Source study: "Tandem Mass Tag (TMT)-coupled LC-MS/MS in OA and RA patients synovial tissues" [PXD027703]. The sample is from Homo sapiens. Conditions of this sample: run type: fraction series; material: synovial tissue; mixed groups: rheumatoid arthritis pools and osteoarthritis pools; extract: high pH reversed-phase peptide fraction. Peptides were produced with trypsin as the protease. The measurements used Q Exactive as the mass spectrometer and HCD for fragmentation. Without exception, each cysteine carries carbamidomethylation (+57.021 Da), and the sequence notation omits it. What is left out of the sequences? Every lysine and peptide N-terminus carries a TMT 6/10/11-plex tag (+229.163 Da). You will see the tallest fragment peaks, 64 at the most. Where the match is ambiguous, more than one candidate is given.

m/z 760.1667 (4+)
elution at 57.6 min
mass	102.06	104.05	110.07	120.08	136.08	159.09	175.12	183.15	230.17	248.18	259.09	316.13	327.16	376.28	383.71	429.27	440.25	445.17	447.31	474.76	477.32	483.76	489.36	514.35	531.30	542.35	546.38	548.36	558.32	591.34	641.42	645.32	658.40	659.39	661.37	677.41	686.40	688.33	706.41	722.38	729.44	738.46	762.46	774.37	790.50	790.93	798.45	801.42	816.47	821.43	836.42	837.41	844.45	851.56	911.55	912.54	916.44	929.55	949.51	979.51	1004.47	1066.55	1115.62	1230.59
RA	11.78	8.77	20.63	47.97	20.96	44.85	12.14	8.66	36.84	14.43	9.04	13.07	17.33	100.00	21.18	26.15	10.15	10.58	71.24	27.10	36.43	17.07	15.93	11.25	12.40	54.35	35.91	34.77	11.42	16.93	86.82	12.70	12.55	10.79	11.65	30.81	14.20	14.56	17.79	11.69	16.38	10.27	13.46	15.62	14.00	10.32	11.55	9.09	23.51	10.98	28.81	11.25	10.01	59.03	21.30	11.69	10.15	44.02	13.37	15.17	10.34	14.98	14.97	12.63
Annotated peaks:
- 376.28: y1
- 641.42: b4
- 447.31: y2
- 851.56: b6
- 542.35: b3
- 120.08: immonium F
- 230.17: whole tag
- 546.38: y3
- 429.27: b2
- 136.08: immonium Y
- 706.41: y4
- 979.51: y7
- 1066.55: y8
- 645.32: internal PPSTYV
- 102.06: immonium E
- 514.35: a3
- 821.43: y5
Assignment: AQLVPLPPSTYVEFTVSGTDCVAK - 99%
Modifications: only the fixed ones | Theoretical neutral mass: 3036.6248 Da | Precursor mass error: +4.3 ppm | Explained intensity: 45% | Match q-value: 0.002 | From protein: Alpha-2-HS-glycoprotein (AHSG, P02765) | Location: 188-211 | Protein's organism: Homo sapiens | Order not shown by the fragments: A1-Q2, P5-L6, P7-V16, G18-T19
Looks chimeric with: LSEVASLWEELLEATK, charge 3, m/z 759.43; its peaks: y2 477.32, y3 548.36, b4 658.40, y4 677.41, b6 816.47, b7 929.55